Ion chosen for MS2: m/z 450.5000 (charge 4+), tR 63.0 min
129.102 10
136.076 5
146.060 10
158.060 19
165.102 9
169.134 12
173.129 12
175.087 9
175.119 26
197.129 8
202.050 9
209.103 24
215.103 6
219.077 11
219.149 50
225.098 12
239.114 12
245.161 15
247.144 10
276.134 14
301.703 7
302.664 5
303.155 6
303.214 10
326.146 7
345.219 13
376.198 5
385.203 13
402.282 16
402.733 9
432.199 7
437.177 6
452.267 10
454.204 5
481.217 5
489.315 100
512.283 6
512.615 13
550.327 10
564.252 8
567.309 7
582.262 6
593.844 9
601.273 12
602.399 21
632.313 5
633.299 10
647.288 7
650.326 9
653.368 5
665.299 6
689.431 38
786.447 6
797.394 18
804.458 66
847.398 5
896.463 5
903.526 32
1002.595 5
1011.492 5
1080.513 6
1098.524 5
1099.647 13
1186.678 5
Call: not identified

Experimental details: The digesting enzyme was trypsin. Fragment spectra were generated by HCD and measured on Q Exactive HF.